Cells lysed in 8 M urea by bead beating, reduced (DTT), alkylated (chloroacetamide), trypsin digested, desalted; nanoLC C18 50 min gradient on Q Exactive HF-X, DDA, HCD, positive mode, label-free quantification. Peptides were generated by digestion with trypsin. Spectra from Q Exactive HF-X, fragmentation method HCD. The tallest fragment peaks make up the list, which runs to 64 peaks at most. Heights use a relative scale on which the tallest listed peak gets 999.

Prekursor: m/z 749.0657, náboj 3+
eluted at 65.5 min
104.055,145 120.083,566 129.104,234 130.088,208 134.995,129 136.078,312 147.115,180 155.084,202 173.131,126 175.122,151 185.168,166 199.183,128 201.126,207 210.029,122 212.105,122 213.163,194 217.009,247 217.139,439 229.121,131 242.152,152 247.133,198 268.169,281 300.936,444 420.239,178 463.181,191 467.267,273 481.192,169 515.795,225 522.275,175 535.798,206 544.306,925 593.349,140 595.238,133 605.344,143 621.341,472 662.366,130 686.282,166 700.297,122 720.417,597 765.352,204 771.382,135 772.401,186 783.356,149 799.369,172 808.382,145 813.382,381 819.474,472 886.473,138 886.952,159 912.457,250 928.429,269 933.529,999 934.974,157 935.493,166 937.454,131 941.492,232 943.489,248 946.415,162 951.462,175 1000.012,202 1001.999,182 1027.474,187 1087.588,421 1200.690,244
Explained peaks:
y2 247.133
y7 783.356
y8 946.415
b5 522.275
b6 621.341
b7 720.417
b8 819.474
b9 933.529
b9^2 467.267
b10^2 515.795
b11 1087.588
b11^2 544.306
b12 1200.690
b17^2 886.473
b18^2 943.489
b19^2 1000.012
y2-H2O 229.121
y5-H2O 595.238
y7-H2O 765.352
y9-H2O 1027.474
b11-NH3^2 535.798
b18-NH3^2 934.974
a6 593.349
int(PG) 155.084
int(LV-CO) 185.168
int(NP) 212.105
int(LV) 213.163
int(PGL) 268.169
Y immonium 136.078
Peptide matches:
* LGVDHVVVNPGLVYGLDNILD + an aluminium ion in place of three protons (+23.958 Da) (site open), 90%